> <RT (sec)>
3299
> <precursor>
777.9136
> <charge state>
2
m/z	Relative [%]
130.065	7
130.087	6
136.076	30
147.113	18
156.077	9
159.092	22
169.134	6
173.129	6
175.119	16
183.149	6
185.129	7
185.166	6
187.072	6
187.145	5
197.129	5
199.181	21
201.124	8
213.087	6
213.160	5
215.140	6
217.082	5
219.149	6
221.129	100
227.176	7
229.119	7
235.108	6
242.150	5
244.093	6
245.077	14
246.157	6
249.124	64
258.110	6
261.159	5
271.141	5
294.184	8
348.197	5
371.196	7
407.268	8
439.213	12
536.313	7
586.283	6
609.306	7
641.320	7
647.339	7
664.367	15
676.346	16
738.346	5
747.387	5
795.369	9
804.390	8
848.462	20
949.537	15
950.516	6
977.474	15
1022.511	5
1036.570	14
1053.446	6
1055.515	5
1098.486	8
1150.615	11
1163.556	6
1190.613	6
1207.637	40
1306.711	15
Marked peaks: 147.113: y1; 294.184: y2; 407.268: y3; 536.313: y4; 664.367: y5; 949.537: y8; 1036.570: y9; 1150.615: y10; 1207.637: y11; 1306.711: y12; 249.124: b2; 348.197: b3; 130.087: y1-NH3; 647.339: y5-NH3; 1190.613: y11-NH3; 221.129: a2; 185.129: internal AI; 242.150: internal IQ; 258.110: internal QE; 261.159: internal LF; 271.141: internal VGN; 371.196: internal IQE
Interpretation: TFVGNSTAIQELFK
Confidence: 99%
Molecular formula: C71H111N17O22 | Theoretical neutral mass: 1553.8090 Da | Precursor error: +2.4 ppm | Explained intensity: 50% | Backbone bonds with an ion: 10 of 13 | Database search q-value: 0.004 | Precursor neutral mass: 1553.813 Da | Cleavage: one end was not made by the enzyme | Order not shown by the fragments: T1-F2, T7-I9

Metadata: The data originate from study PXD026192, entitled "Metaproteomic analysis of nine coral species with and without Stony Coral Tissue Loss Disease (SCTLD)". Sample conditions: organism: Pseudodiploria strigosa; material: coral nubbin (tissue with skeleton). The proteins had been digested by trypsin. Acquisition instrument: Orbitrap Fusion Lumos.